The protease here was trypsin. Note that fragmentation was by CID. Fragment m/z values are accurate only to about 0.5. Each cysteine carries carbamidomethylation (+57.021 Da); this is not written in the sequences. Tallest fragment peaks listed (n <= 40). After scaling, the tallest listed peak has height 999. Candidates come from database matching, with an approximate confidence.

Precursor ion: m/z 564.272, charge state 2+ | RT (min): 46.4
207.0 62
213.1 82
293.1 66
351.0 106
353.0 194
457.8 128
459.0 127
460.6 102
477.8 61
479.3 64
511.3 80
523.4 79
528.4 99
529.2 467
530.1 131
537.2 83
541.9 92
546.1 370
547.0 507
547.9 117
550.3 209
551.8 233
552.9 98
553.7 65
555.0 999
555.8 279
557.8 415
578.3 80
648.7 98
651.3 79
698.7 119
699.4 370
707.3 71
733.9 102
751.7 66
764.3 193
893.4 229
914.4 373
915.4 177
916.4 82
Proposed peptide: AYEDVFVER
Chance of being right: 99%
Next best: none
Formula: C51H74N12O17
Calculated monoisotopic mass: 1126.5295 Da
Bonds covered: 5 of 8
Precursor neutral mass: 1126.529 Da
Residues the ladder does not order: F6-R9
Fragment assignments: [(555.0, "precursor-H2O(2+)"), (529.2, "y8(2+)"), (893.4, "y7"), (550.3, "y4"), (764.3, "y6"), (578.3, "b5"), (707.3, "b6-H2O"), (479.3, "b4"), (207.0, "a2")]